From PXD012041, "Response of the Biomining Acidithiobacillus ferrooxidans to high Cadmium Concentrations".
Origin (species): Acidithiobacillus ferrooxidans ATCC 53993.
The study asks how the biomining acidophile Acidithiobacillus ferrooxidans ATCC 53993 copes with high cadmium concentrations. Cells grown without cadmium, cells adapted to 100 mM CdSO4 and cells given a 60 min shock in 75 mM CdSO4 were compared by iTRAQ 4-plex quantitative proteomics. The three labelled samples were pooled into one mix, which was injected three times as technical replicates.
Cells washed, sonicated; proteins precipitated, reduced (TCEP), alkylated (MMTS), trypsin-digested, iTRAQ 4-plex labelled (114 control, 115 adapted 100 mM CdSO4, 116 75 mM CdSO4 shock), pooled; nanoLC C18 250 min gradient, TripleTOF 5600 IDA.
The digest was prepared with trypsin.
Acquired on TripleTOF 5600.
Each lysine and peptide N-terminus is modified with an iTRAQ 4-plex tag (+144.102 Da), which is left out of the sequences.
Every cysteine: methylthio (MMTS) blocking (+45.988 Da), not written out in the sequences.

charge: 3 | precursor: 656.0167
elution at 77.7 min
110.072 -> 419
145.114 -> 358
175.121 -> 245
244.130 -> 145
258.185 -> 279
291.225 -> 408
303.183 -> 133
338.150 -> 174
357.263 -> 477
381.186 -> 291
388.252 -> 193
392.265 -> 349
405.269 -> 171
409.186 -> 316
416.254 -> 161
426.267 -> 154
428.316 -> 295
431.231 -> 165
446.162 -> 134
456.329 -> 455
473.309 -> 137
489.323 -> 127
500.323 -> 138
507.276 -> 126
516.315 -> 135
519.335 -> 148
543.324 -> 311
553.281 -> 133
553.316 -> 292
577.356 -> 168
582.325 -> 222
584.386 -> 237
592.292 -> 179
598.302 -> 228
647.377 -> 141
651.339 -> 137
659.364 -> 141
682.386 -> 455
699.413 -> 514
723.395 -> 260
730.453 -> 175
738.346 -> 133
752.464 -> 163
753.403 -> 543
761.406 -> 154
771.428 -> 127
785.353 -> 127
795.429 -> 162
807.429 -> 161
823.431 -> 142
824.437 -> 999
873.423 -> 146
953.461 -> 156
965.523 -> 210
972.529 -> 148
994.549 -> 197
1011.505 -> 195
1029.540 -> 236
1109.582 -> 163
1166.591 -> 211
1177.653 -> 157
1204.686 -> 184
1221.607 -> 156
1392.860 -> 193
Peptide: LVVQDTGDGIAAEHLQR [confident]
Modified residues: only the fixed ones
Chemical formula: C81[13C]3H140N25[15N]O28
Precursor error: -6.0 ppm
Explained intensity: 44%
Cleavages seen: 14 of 16
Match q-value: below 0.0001
Source protein: Phosphate regulon sensor protein PhoR (phoR, A0A2W1KQX7)
Protein's organism: Acidithiobacillus ferrooxidans
Peak assignments:
- 110.072: imm H
- 175.121: y1
- 303.183: y2
- 357.263: b2
- 409.186: AAEH internal
- 416.254: y3
- 456.329: b3
- 553.316: y4
- 584.386: b4
- 682.386: b5-NH3
- 699.413: b5
- 753.403: y6
- 823.431: b15-H2O++
- 824.437: y7
- 972.529: b8
- 994.549: y9
- 1011.505: b9-H2O
- 1029.540: b9
- 1109.582: y10
- 1166.591: y11